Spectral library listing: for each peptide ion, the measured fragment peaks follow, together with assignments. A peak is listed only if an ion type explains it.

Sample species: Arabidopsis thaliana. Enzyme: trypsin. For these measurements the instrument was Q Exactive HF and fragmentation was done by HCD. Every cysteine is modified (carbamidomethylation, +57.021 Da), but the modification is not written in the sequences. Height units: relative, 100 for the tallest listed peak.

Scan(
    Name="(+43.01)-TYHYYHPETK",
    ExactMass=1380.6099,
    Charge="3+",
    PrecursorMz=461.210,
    peakList={110.072: (100.0, "immonium H"), 117.066: (3.6, "a1"), 129.102: (28.5, "y1-18"), 130.086: (14.4, "y1-17"), 136.076: (60.0, "immonium Y"), 145.061: (12.5, "b1"), 147.113: (16.4, "y1"), 199.107: (7.1, "PE-28 internal"), 227.102: (21.2, "PE internal"), 230.149: (11.8, "y2-18"), 237.632: (41.8, "y4^2"), 248.160: (54.1, "y2"), 273.134: (17.0, "YH-28 internal"), 301.129: (43.1, "YH internal"), 306.161: (4.6, "y5^2"), 310.140: (4.5, "PET-18 internal"), 328.150: (11.5, "PET internal"), 358.837: (9.0, "y8^3"), 359.193: (11.2, "y3-18"), 377.204: (6.4, "y3"), 413.192: (7.2, "y9^3"), 417.188: (3.8, "a3"), 445.182: (14.2, "b3"), 455.536: (7.3, "parent-17^3"), 464.192: (19.8, "YHY internal"), 469.224: (9.5, "y7^2"), 474.256: (72.1, "y4"), 528.748: (4.2, "y8-18^2"), 537.753: (35.6, "y8^2"), 567.737: (4.3, "b8^2"), 593.308: (4.5, "y5-18"), 601.254: (9.8, "HYYH internal"), 608.247: (18.6, "b4"), 611.310: (8.3, "y5"), 619.287: (8.1, "y9^2"), 771.308: (13.3, "b5"), 774.378: (9.8, "y6"), 908.370: (5.1, "b6"), 937.440: (12.8, "y7")}
)
Confidence: 90%

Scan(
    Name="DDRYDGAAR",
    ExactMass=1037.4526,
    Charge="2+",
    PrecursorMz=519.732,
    peakList={112.087: (3.5, "immonium R-17"), 136.076: (7.5, "immonium Y"), 158.092: (11.1, "y1-17"), 175.119: (29.7, "y1"), 203.066: (2.0, "a2"), 229.129: (6.3, "y2-17"), 370.135: (3.2, "b3-17"), 374.214: (46.2, "y4"), 387.162: (3.6, "b3"), 396.192: (3.5, "y7-17^2"), 404.707: (42.9, "y7^2"), 462.220: (100.0, "y8^2"), 489.237: (14.7, "y5"), 510.730: (7.4, "parent-18^2"), 511.223: (10.2, "parent-17^2"), 550.227: (3.7, "b4"), 652.300: (16.6, "y6"), 665.253: (17.5, "b5"), 722.274: (1.9, "b6"), 791.386: (2.3, "y7-17"), 793.310: (10.7, "b7"), 836.352: (3.3, "a8"), 864.347: (12.0, "b8")}
)
Confidence: 99%